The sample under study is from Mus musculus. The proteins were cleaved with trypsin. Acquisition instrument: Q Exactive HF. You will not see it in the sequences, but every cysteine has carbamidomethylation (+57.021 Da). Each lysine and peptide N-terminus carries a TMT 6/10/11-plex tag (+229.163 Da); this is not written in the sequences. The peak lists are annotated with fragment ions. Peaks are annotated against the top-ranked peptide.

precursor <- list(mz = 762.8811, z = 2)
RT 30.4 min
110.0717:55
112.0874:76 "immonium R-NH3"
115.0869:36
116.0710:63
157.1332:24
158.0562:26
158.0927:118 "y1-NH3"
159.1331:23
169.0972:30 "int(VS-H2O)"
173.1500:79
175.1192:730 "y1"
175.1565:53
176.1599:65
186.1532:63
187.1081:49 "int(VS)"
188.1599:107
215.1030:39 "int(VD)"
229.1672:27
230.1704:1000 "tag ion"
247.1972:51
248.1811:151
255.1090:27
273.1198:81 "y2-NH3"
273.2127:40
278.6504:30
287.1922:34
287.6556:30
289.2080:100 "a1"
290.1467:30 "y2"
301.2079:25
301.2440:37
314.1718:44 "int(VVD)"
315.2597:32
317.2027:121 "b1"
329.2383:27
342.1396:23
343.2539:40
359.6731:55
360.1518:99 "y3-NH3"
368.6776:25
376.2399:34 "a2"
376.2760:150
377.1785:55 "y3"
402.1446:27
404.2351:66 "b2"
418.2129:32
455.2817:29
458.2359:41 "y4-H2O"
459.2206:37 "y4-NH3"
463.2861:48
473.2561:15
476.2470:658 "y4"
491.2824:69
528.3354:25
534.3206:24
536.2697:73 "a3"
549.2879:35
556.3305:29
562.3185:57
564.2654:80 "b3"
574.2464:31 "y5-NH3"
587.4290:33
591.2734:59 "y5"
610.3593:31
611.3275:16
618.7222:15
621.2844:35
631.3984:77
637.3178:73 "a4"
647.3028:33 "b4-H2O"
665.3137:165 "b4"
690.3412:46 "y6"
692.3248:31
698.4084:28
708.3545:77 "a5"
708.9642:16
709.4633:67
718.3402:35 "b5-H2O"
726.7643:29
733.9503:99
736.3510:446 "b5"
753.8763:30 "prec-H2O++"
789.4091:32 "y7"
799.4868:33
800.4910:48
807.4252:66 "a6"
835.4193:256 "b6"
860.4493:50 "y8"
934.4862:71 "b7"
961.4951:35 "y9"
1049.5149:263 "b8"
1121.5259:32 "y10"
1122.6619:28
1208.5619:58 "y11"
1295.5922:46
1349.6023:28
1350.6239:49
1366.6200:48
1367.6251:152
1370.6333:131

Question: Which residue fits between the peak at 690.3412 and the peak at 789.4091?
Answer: Gap: 99.0679 | Match: valine (V) | Residue mass: 99.0684

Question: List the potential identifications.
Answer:
1. SSCTAVVDVSDR | high

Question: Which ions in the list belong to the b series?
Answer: b1, b2, b3, b4, b5, b6, b7 and b8.

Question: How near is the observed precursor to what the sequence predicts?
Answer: Against the calculated m/z of 762.8799, the error is +1.6 ppm.

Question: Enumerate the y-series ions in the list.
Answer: y1, y2, y3, y4, y5, y6, y7, y8, y9, y10 and y11.